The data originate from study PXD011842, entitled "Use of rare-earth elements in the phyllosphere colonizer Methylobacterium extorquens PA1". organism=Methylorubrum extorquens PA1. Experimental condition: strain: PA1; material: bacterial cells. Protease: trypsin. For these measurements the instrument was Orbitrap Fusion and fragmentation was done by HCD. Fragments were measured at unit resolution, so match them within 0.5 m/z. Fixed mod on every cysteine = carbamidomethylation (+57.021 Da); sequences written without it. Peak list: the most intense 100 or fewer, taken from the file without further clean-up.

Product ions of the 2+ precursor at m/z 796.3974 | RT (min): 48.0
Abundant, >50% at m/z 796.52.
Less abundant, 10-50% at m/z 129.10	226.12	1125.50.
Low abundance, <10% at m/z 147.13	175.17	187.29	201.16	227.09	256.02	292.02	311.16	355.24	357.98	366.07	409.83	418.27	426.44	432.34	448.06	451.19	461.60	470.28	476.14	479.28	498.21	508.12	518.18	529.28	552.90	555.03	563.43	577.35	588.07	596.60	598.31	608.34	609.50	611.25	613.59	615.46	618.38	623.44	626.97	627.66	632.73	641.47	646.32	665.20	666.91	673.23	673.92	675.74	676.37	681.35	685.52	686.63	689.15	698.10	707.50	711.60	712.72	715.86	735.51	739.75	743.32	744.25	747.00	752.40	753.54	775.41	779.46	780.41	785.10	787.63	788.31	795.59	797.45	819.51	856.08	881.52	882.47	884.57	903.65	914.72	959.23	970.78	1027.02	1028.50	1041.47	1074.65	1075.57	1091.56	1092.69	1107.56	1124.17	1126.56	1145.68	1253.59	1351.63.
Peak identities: 175.17 (y1 +R); 518.18 (y5); 780.41 (y7 +FD); 881.52 (y8 +T); 1028.50 (y9 +F); 1125.50 (y10 +P); 563.43 (y10 2+); 1253.59 (y11 +K); 627.66 (y11 2+); 675.74 (y12 2+ +P); 739.75 (y14 2+ +GA); 1074.65 (b10); 1107.56 (y10-H2O); 311.16 (a4); 787.63 (precursor-H2O 2+); 882.47 (y8 iso1); 1075.57 (b10 iso1); 1126.56 (y10 iso1)
Peptide candidates:
1. LGAPKPFTFDGNGDR (99%)
Modifications: none
Calculated monoisotopic mass: 1590.7791 Da
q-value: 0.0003
From protein: Sulfite reductase [NADPH] hemoprotein beta-component (cysI, A9W4X6)
Taxon: Methylorubrum extorquens
Order taken from the database: G2-A3, F9-D10, G11-D14